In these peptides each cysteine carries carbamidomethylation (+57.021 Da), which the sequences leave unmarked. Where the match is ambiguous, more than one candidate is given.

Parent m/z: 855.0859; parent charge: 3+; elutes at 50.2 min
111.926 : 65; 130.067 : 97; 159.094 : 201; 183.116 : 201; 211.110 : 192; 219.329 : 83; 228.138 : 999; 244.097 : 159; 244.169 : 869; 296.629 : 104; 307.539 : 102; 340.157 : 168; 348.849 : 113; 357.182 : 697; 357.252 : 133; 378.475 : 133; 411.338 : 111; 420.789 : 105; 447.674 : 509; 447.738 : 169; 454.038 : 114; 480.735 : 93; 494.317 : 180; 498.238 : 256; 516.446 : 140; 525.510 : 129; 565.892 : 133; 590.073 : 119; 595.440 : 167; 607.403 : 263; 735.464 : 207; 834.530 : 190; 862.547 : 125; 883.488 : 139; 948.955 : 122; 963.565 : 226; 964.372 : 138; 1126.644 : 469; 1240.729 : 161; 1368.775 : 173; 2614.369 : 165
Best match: LNEWTSADMM[+15.9949]ELYEVQLHLPK, 0.55; else LNEWTSADM[+15.9949]MELYEVQLHLPK, 0.45
The fragments leave the site open.
Species: Homo sapiens | Precursor neutral mass: 2562.236 Da
Interpreted peaks, assuming the first: W immonium = 159.094, b2-NH3+ = 211.110, b2+ = 228.138, int. NE = 244.097, y2+ = 244.169, b3-NH3+ = 340.157, b3+ = 357.182, y3+ = 357.252, y4+ = 494.317, y5+ = 607.403, y6+ = 735.464, y7+ = 834.530, y9+ = 1126.644, y11+ = 1368.775

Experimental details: Sample from Homo sapiens. Enzymatic digestion was performed using trypsin. Note that fragmentation was by HCD.